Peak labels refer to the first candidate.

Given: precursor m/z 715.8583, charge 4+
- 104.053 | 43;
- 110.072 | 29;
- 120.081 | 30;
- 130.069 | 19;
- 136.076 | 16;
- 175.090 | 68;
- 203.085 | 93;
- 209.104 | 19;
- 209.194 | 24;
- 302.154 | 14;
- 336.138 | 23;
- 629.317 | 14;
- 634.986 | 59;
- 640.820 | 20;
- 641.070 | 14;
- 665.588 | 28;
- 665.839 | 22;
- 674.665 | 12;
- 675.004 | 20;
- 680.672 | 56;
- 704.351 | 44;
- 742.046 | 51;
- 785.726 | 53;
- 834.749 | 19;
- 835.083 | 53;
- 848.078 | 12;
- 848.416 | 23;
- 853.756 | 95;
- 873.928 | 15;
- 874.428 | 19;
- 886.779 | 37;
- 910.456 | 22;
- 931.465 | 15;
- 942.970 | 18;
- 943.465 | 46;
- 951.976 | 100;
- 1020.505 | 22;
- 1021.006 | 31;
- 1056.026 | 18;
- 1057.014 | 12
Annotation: 951.976 -> y15++; 634.986 -> y15+++; 1020.505 -> y16++; 680.672 -> y16+++; 1056.026 -> y17++; 704.351 -> y17+++; 742.046 -> y18+++; 785.726 -> y19+++; 834.749 -> y20+++; 853.756 -> y21+++; 886.779 -> y22+++; 910.456 -> y23+++; 203.085 -> b2; 302.154 -> b3; 942.970 -> y15-H2O++; 943.465 -> y15-NH3++; 175.090 -> a2; 209.104 -> int(AH); 336.138 -> int(GFM); 104.053 -> M immonium; 110.072 -> H immonium; 120.081 -> F immonium; 136.076 -> Y immonium; 835.083 -> y20+++ isotope; 1021.006 -> y16++ isotope
First choice: MAVGFMLAHPYGFTRVMSSYRWPR 90%
Chemical formula: C132H194N36O30S3; Calculated monoisotopic mass: 2859.3924 Da; Bonds covered: 9 of 23; Order not fixed by the main ion series: P10-R24

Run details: Sample organism: Homo sapiens. Sample conditions: material: stimulated saliva; extract: LysC and trypsin digest; method: nano-LC C18 reversed phase, Q Exactive HF, top12 DDA HCD. Protein cleavage by trypsin. Ion dissociation was performed by HCD.